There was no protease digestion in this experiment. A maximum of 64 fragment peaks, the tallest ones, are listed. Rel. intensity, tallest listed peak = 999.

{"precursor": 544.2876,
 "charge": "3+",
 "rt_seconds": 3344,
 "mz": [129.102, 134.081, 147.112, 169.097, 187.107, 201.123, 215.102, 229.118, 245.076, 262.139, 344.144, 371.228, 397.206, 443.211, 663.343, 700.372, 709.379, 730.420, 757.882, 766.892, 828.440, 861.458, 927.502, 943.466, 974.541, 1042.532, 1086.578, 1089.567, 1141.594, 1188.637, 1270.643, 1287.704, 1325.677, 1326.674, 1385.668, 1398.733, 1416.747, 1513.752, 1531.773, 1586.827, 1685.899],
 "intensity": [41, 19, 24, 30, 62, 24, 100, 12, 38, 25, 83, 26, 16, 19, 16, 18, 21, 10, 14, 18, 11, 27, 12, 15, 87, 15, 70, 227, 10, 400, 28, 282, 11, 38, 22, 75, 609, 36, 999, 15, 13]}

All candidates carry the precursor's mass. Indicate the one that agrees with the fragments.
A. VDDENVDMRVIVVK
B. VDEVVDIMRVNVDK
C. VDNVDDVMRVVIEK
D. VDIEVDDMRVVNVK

B, which is VDEVVDIMRVNVDK. How many b and y ions match? 5 for A, 14 for B, 4 for C and 5 for D.

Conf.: near certain, 99%
Identified fragments: 147.112 y1, 262.139 y2, 730.420 y6, 861.458 y7, 974.541 y8, 1089.567 y9, 1188.637 y10, 1287.704 y11, 1416.747 y12, 1531.773 y13, 215.102 b2, 344.144 b3, 443.211 b4, 1270.643 b11, 129.102 y1-H2O, 1398.733 y12-H2O, 1513.752 y13-H2O, 757.882 y13-NH3(2+), 187.107 a2, 201.123 internal EV-CO, 229.118 internal EV, 245.076 internal DE